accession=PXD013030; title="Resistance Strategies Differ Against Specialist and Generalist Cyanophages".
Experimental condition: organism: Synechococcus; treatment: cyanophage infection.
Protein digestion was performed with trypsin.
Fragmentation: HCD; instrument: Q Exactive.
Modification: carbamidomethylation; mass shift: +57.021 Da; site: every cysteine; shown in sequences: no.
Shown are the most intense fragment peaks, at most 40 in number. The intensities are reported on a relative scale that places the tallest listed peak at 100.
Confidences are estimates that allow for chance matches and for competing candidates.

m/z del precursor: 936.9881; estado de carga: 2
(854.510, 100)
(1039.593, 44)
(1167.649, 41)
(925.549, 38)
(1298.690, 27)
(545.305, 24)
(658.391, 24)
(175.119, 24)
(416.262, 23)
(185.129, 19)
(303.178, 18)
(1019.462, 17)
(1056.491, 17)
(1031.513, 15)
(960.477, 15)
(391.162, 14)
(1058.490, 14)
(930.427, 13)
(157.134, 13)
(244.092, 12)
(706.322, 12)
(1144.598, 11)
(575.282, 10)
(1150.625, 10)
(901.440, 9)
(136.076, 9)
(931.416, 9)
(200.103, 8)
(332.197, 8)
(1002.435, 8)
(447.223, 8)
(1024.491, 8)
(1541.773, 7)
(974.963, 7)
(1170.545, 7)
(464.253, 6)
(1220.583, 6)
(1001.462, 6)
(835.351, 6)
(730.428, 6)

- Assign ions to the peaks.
  y1 +R	175.119
y2 +Q	303.178
y3 +I	416.262
y4 +E	545.305
y5 +L	658.391
y7 +PV	854.510
y8 +A	925.549
y9 +N	1039.593
y10 +Q	1167.649
y11 +M	1298.690
y13 +DQ	1541.773
b2 +AL	185.129
b3 +F	332.197
b4 +D	447.223
b5 +Q	575.282
b6 +M	706.322
b9 +QNA	1019.462
y10-NH3	1150.625
b9-H2O	1001.462
b9-NH3	1002.435
a2	157.134
internal-DQ	244.092
internal-FDQ	391.162

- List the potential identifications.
  1) ALFDQMQNAPVLEIQR 0.99

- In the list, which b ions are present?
  b2, b3, b4, b5, b6 and b9.

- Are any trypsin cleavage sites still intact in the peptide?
  No missed sites.

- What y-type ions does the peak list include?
  y1, y2, y3, y4, y5, y7, y8, y9, y10, y11 and y13.